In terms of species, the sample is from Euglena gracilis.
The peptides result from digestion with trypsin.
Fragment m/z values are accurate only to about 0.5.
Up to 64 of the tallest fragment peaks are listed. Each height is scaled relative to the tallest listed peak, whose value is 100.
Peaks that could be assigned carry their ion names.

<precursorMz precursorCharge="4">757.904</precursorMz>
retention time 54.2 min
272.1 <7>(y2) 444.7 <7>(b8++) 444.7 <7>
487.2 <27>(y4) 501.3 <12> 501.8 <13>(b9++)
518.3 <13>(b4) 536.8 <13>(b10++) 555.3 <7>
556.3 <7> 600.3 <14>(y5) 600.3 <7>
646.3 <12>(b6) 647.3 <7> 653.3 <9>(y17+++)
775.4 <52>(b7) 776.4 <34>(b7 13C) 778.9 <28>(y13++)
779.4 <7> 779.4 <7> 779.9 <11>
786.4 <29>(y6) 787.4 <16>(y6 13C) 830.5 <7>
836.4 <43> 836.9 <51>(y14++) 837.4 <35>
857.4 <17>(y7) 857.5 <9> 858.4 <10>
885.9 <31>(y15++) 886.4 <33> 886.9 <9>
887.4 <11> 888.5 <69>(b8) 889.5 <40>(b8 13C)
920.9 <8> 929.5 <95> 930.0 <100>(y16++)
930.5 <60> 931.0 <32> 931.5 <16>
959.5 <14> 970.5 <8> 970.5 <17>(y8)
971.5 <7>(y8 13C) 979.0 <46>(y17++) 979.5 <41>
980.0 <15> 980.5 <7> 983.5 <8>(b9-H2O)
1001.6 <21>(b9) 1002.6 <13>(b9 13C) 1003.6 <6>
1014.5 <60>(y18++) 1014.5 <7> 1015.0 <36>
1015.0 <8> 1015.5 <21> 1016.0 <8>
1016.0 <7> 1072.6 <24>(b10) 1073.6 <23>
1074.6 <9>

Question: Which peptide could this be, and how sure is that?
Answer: FKEIGAELLAVSVDSQFSHLAWINTPR, 99%

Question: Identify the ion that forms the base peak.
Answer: At m/z 930.0 the ion is y16++, which denotes the last 16 residues (SVDSQFSHLAWINTPR), charge 2+.

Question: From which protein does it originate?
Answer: thioredoxin-dependent peroxiredoxin (prx1, W8VZ53), residues 62 to 88.

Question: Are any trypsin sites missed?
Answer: After K2; 1 in total.

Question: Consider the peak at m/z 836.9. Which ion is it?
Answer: m/z 836.9: y14++, the last 14 residues (DSQFSHLAWINTPR), charge 2+.